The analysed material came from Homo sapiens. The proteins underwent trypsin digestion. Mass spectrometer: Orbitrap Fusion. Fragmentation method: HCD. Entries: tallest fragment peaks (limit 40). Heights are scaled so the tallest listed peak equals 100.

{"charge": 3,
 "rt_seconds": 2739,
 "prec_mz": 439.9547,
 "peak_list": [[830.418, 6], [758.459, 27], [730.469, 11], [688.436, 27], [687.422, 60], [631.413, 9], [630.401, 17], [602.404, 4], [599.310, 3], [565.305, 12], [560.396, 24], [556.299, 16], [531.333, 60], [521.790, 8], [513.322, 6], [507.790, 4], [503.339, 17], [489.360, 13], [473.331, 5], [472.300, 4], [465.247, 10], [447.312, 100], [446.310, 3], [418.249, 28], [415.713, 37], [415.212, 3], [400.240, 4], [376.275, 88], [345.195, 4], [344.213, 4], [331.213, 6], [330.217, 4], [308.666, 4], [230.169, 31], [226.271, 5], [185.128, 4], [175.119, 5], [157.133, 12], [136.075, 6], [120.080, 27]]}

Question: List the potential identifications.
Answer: (tmt)-TSLVGALAK(tmt), very strong, 99%

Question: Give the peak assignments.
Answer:
447.312	y2+
376.275	y1+
687.422	b5+
531.333	b3+
230.169	whole tag
418.249	b2+
758.459	b6+
560.396	y3+
630.401	b4+
503.339	a3+
157.133	internal AL-CO
730.469	a6+
513.322	b3-H2O+
185.128	internal AL
400.240	b2-H2O+
602.404	a4+

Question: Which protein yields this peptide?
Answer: Midasin (MDN1, Q9NU22), residues 1760 to 1768.

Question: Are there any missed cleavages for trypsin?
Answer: Count: 0.

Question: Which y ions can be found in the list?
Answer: y1, y2 and y3.